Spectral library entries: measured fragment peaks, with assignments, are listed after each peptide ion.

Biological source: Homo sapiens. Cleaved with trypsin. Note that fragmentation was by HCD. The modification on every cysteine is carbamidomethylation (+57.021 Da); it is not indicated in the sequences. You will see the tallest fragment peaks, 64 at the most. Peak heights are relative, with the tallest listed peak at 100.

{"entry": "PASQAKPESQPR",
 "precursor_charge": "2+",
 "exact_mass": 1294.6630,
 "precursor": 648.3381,
 "mzs": [713.357, 129.102, 562.131, 141.102, 169.097, 912.488, 371.192, 379.201, 841.452, 426.235, 353.182, 577.302, 504.126, 630.328, 256.129, 629.339, 159.092, 275.208, 564.294, 278.153, 591.157, 1127.553, 487.263, 216.098, 147.113, 175.119, 237.041, 384.189, 502.233, 484.222, 455.224, 480.249, 366.176, 335.171, 282.146, 544.122, 287.135, 270.144, 255.145, 200.139, 913.478, 272.172, 408.224, 462.237, 502.122, 612.314, 315.182, 427.231, 449.121, 298.156, 599.808, 474.236, 252.135, 238.120, 273.157, 300.157, 437.215, 458.132, 603.344, 373.151, 361.189, 192.044, 518.307, 561.146],
 "intensities": [100, 61, 39, 24, 23, 23, 22, 22, 22, 22, 21, 21, 19, 18, 18, 18, 17, 17, 15, 14, 14, 14, 13, 13, 12, 11, 11, 10, 10, 10, 10, 10, 10, 9, 9, 9, 9, 8, 8, 8, 8, 7, 7, 7, 6, 6, 6, 6, 6, 6, 6, 6, 5, 5, 5, 5, 5, 5, 5, 5, 5, 4, 4, 4],
 "ion": ["y(6)", "", "", "a(2)", "b(2)", "y(8)", "", "", "y(7)", "internal AKPE", "", "", "", "", "b(3)", "", "", "", "y(10)^2", "", "", "", "y(4)", "", "", "y(1)", "", "b(4)", "", "", "b(5)", "", "b(4)-H2O", "", "", "", "internal ASQ", "", "y(2)-NH3", "", "", "y(2)", "", "", "", "", "", "a(5)", "", "", "y(11)^2", "", "", "b(3)-H2O", "", "", "b(5)-H2O", "", "", "", "", "", "", ""]}
Probability: 99%

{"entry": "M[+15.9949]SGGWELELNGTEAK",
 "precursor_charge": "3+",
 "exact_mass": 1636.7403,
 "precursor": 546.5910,
 "mzs": [133.087, 177.113, 619.307, 732.392, 436.232, 664.243, 641.332, 136.076, 861.430, 337.163, 505.264, 218.151, 535.301, 638.402, 512.290, 147.113, 120.081, 365.222, 209.104, 602.282, 129.103, 243.136, 600.245, 976.442, 646.233, 804.396, 535.197, 131.071, 221.139, 777.314, 130.066, 836.398, 843.426, 215.140, 228.136, 401.147, 193.098, 341.220, 130.087, 664.346, 204.622, 197.129, 329.183, 844.414, 507.202, 759.314, 347.193, 623.323, 448.244, 1087.477, 254.156, 879.542, 1105.488, 159.092, 227.067, 200.140, 235.075, 906.368, 185.166, 349.120, 175.097, 749.332, 130.050, 207.025],
 "intensities": [100, 34, 31, 30, 25, 23, 21, 21, 20, 20, 18, 17, 15, 14, 14, 10, 10, 9, 9, 9, 8, 8, 8, 7, 7, 7, 7, 6, 6, 6, 6, 6, 6, 5, 5, 5, 5, 5, 5, 4, 4, 4, 4, 4, 4, 4, 4, 4, 4, 4, 4, 4, 4, 4, 4, 4, 3, 3, 3, 3, 3, 3, 3, 3],
 "ion": ["", "", "y(6)", "y(7)", "", "b(6)", "", "", "y(8)", "", "y(5)", "y(2)", "", "", "", "y(1)", "", "", "", "y(6)-NH3", "y(1)-H2O", "", "b(6)-CH4SO", "", "b(6)-H2O", "", "b(5)", "", "", "", "", "", "y(8)-H2O", "", "", "", "", "", "y(1)-NH3", "", "", "", "y(3)-H2O", "y(8)-NH3", "a(5)", "b(7)-H2O", "y(3)", "", "y(4)", "", "", "", "", "immonium W", "", "y(2)-H2O", "b(2)", "b(8)", "", "b(4)", "", "", "", ""]}
Probability: 99%